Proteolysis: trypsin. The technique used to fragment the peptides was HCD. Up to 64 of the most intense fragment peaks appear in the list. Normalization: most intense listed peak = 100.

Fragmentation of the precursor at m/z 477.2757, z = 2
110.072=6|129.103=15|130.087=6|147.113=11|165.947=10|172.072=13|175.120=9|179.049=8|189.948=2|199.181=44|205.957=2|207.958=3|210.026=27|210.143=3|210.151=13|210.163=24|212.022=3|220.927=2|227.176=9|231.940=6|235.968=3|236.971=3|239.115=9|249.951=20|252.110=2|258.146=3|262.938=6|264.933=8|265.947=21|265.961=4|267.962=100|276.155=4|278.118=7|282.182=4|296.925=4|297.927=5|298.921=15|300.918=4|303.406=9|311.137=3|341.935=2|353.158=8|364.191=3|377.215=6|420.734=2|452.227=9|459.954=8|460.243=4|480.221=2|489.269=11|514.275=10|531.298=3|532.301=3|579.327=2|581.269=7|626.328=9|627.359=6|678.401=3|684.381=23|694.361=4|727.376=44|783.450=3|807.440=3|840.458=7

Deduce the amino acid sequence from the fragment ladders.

For precursor m/z 477.2757 and charge 2+: neutral mass 952.537 Da.

The y series is read from the C-terminus and starts from water plus a proton (19.018):
y1 147.113: +128.095 = K
y2 276.155: +129.042 = E
y4 489.269: +213.114 = possibly G + R, or N + V (order not shown)
y5 626.328: +137.059 = H
y6 727.376: +101.048 = T
y7 840.458: +113.082 = L/I
Remainder from the last y ion to MH+: 113.09 = L/I

b series, reading in from the N-terminus, initial value a proton (1.007):
b2 227.176: +226.169 = perhaps L/I + L/I
b? 579.327: +352.151 = a gap that this step does not resolve
b? 678.401: +99.074 = V
b? 807.440: +129.039 = E
From the final b ion to the whole peptide (MH+ minus water): 128.09 = K

Across the two ladders, b 579.327 to the complement of y 489.269: 114.04 = N

So the match is LITHNVEK, and its mass works out to 952.534 Da. These steps cannot tell L from I.

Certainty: 0.99
Marked peaks: 147.113 y1 | 276.155 y2 | 489.269 y4 | 626.328 y5 | 727.376 y6 | 364.191 y6++ | 840.458 y7 | 420.734 y7++ | 227.176 b2 | 579.327 b5 | 678.401 b6 | 807.440 b7 | 129.103 y1-H2O | 130.087 y1-NH3 | 258.146 y2-H2O | 199.181 a2 | 353.158 internal THN | 452.227 internal THNV | 480.221 internal HNVE | 110.072 immonium H